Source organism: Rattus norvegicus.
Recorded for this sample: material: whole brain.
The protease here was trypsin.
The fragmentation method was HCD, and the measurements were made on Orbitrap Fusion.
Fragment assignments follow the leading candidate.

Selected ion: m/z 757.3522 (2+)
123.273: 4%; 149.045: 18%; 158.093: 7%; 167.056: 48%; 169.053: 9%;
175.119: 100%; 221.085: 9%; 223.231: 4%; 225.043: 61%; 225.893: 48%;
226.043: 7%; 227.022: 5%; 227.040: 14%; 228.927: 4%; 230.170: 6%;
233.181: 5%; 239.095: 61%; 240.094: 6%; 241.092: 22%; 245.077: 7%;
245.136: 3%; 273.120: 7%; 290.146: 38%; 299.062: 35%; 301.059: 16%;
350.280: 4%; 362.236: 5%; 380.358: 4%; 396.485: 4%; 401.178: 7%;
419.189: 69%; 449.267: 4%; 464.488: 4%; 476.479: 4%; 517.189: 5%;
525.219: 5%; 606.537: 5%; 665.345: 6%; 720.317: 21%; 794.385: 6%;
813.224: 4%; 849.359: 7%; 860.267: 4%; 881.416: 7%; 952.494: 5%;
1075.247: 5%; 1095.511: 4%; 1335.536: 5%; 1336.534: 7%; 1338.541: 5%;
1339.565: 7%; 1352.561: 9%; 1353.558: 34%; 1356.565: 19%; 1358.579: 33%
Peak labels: 175.119 -> y1 +R, 290.146 -> y2 +D, 419.189 -> y3 +E, 720.317 -> y6 +SVD, 849.359 -> y7 +E, 362.236 -> b1 +(+304.21)-G, 449.267 -> b2 +S, 665.345 -> b4 +SE, 794.385 -> b5 +E, 881.416 -> b6 +S, 1095.511 -> b8 +VD, 158.093 -> y1-NH3, 273.120 -> y2-NH3, 401.178 -> y3-H2O, 517.189 -> y4-NH3
Candidate sequences:
1. (+304.21)-GSSEESVDEDR	99%
Monoisotopic mass: 1512.6864 Da
Backbone bonds with an ion: 8 of 10
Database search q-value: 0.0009
Precursor neutral mass: 1512.690 Da